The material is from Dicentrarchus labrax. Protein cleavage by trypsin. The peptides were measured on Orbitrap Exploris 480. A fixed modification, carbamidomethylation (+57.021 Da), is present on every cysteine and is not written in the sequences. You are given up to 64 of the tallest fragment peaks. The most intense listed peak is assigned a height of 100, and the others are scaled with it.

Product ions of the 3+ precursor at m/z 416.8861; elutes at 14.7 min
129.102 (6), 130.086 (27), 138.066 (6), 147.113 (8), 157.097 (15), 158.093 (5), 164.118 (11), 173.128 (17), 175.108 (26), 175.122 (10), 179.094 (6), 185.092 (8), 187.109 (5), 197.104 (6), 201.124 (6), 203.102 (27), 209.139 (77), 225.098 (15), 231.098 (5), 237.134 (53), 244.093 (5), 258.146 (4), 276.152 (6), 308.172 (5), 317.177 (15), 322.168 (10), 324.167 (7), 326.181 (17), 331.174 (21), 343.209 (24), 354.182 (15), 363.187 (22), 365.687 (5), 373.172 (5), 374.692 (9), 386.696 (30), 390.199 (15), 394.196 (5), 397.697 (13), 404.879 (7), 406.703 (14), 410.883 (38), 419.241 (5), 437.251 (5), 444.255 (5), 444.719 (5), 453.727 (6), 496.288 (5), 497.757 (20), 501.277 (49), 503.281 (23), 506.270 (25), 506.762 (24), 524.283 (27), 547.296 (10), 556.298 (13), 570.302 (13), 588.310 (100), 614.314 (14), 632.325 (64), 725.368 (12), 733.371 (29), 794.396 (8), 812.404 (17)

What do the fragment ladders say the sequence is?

Precursor m/z 416.8861 at 3+ works out to 1247.636 Da neutral mass.

y-ion series, C-terminus onward, starting at 19.018 (water plus a proton):
y1 175.122: +156.104 = R
y3 343.209: +168.087 = a gap (could be A + P, in either order)
y4 444.255: +101.046 = T
y5 501.277: +57.022 = G
y6 588.310: +87.033 = S
y7 725.368: +137.058 = H
y8 812.404: +87.036 = S
Subtracting the last y ion from MH+: 436.24 = an unresolved gap

Starting from a proton (1.007), the b series reads from the N-terminus:
b2 237.134: +236.127 = a gap (could be H + V, in either order)
b3 324.167: +87.033 = S
b4 437.251: +113.084 = L/I
b5 524.283: +87.032 = S

So far the sequence reads [236.127]SLSHSGT[168.087]R, with masses in place of the unread parts. Read L as L or I.

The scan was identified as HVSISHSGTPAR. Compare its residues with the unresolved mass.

The gap of 236.127 is HV, calculated 236.127.
The gap of 168.087 is PA, calculated 168.090.
Peptide mass: 1247.637 Da (calculated).

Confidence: confident, 99%
Peak labels:
ion	m/z
y1	175.122
y3	343.209
y4	444.255
y5	501.277
y6	588.310
y7	725.368
y7(2+)	363.187
y8	812.404
y8(2+)	406.703
y10(2+)	506.762
y11(2+)	556.298
b2	237.134
b3	324.167
b4	437.251
b5	524.283
b6(2+)	331.174
b7(2+)	374.692
b9(2+)	453.727
y1-NH3	158.093
y3-NH3	326.181
y6-H2O	570.302
y7-H2O(2+)	354.182
y8-H2O	794.396
y8-H2O(2+)	397.697
y10-H2O(2+)	497.757
y11-H2O(2+)	547.296
b4-H2O	419.241
b5-H2O	506.270
b6-H2O(2+)	322.168
b7-H2O(2+)	365.687
b8-H2O(2+)	394.196
b9-H2O(2+)	444.719
a2	209.139
a5	496.288
parent-H2O(3+)	410.883
internal SI-CO	173.128
internal VS	187.109
internal SH-CO	197.104
internal SI	201.124
internal SH	225.098
Probable co-eluting peptide: TTELNEK (2+), giving y1 147.113, b2 203.102, y3 390.199, y4 503.281, y5 632.325, y6 733.371